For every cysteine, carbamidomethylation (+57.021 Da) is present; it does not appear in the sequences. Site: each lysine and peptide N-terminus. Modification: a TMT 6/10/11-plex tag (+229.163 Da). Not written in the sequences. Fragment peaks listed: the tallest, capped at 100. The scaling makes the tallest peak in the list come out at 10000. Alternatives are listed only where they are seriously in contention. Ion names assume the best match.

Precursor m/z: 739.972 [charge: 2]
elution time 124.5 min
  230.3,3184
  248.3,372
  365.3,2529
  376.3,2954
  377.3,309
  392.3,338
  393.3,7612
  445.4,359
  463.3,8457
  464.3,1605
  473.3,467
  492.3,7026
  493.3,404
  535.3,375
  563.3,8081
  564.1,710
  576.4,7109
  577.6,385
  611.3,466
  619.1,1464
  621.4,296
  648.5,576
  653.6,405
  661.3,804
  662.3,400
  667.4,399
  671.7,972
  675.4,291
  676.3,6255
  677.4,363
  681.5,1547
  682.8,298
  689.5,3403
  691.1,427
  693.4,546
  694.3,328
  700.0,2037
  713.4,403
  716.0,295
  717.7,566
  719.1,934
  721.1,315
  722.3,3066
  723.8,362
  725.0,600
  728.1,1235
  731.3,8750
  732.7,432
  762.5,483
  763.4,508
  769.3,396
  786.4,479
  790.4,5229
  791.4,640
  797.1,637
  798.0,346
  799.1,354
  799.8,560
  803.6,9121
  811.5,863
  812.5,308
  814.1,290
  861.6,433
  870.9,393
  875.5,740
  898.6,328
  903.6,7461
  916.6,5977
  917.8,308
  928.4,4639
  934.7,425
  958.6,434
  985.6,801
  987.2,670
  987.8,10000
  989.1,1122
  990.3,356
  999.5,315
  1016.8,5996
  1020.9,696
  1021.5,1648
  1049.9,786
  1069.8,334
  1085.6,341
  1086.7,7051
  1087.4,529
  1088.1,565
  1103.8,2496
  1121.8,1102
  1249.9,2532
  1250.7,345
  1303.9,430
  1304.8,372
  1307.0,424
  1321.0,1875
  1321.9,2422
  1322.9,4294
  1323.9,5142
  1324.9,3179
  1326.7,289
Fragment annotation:
- a1, 365.3
- y1, 376.3
- y1 iso1, 377.3
- b1, 393.3
- y2-H2O, 445.4
- y2, 463.3
- b2, 492.3
- b2 iso1, 493.3
- a3, 535.3
- b3, 563.3
- y3, 576.4
- y3 iso1, 577.6
- a4, 648.5
- b4, 676.3
- b4 iso1, 677.4
- y4, 689.5
- p-H2O 2+, 731.3
- a5, 762.5
- b5, 790.4
- b5 iso1, 791.4
- y5, 803.6
- y6-H2O, 898.6
- b6, 903.6
- y6, 916.6
- y6 iso1, 917.8
- y7, 987.8
- b7, 1016.8
- b8-H2O, 1085.6
- y8, 1086.7
- b8, 1103.8
Candidate peptides: {"YVALNLLSK": "99%"}
Mods: only the fixed ones | Intensity explained: 64% | Bonds covered: 8 of 8 | Protein match: AP-1 complex subunit gamma (PAPYR_5154, A0ABQ8UI29) | Location: 367-375 | Taxon: Paratrimastix pyriformis

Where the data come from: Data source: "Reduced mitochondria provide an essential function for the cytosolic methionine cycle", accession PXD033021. Source organism: Paratrimastix pyriformis. The digest was prepared with trypsin. The measurements used Orbitrap Fusion as the mass spectrometer and CID for fragmentation. Expect fragment mass errors of up to 0.5 m/z.